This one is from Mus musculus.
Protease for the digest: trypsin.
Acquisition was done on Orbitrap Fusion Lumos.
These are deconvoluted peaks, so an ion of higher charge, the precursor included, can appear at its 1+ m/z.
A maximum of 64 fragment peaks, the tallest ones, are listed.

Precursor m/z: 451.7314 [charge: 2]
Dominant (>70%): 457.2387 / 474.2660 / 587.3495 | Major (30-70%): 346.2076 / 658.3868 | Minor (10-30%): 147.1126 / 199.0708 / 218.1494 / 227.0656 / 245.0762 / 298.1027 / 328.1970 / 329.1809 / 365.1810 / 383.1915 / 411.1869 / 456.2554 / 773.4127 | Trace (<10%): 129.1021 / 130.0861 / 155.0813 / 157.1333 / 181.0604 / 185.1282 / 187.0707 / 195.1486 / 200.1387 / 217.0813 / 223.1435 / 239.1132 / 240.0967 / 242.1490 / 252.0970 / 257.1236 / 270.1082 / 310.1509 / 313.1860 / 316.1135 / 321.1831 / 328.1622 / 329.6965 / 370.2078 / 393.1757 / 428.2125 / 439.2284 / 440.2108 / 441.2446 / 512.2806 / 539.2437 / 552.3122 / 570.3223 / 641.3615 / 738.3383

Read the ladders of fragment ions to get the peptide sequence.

From precursor m/z 451.7314 and charge 2+, the neutral mass comes to 901.448 Da.

From a start of water plus a proton (19.018), the y ions read from the C-terminal end:
y1 147.1126: +128.0948 = K
y2 218.1494: +71.0368 = A
y3 346.2076: +128.0582 = Q
y4 474.2660: +128.0584 = Q
y5 587.3495: +113.0835 = L/I
y6 658.3868: +71.0373 = A
y7 773.4127: +115.0259 = D
MH+ minus the last y ion: 129.04 = E

With a proton (1.007) as the starting point, the b ladder from the N-terminus reads:
b2 245.0762: +244.0689 = maybe D + E, or M(+15.99) + P; order not shown
b3 316.1135: +71.0373 = A

The peptide assignment is EDALQQAK, for which the calculated mass is 901.451 Da. The steps do not tell L from I, so the letters chosen there are not shown by the ladders.

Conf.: secure
Explained peaks: {"y1": 147.11, "y2": 218.15, "y3": 346.21, "y4": 474.27, "y5": 587.35, "y6": 658.39, "y6(2+)": 329.70, "y7": 773.41, "b2": 245.08, "b3": 316.11, "y1-18": 129.10, "y1-17": 130.09, "y2-18": 200.14, "y3-18": 328.20, "y3-17": 329.18, "y4-18": 456.26, "y4-17": 457.24, "y5-17": 570.32, "y6-17": 641.36, "y6-17(2+)": 321.18, "b2-18": 227.07, "b3-18": 298.10, "b4-18": 411.19, "b5-18": 539.24, "b7-18": 738.34, "a2": 217.08, "internal-AL-28": 157.13, "internal-AL": 185.13, "internal-DA": 187.07, "internal-LQ": 242.15, "internal-QQ": 257.12, "internal-ALQ": 313.19, "internal-QQA": 328.16, "internal-LQQ": 370.21, "internal-DALQ": 428.21, "internal-ALQQ": 441.24}